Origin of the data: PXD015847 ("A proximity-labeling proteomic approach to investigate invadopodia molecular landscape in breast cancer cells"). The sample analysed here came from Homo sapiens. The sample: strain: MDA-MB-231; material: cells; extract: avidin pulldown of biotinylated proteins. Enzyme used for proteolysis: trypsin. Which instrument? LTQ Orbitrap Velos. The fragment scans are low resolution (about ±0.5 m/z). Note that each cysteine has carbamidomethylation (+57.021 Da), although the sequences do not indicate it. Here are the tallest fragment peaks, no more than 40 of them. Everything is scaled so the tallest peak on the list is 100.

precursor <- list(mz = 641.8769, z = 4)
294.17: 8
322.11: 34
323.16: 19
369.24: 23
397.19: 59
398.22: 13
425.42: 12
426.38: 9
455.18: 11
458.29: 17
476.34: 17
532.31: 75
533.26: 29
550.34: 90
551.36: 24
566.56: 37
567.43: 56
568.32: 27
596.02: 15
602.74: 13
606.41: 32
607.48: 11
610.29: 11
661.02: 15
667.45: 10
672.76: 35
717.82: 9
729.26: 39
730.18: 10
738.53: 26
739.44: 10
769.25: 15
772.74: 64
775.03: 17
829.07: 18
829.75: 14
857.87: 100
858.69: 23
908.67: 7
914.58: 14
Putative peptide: LEQGPAAAIGLSLVIGIVM(ox)AEVLRK
Est. probability: 90%
Precursor mass error: +0.5 ppm; Explained intensity: 36%; Bond coverage: 10 of 24; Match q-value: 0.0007; Order not fixed by the main ion series: L1-E2, Q3-A7, G16-K25
Peak identities: 566.56 is y10²⁺; 661.02 is b14²⁺; 667.45 is b7; 672.76 is y12²⁺; 717.82 is b15²⁺; 729.26 is y13²⁺; 738.53 is b8; 739.44 is b8 13C; 772.74 is y14²⁺; 775.03 is y23³⁺; 829.07 is y15²⁺; 857.87 is y16²⁺; 908.67 is b10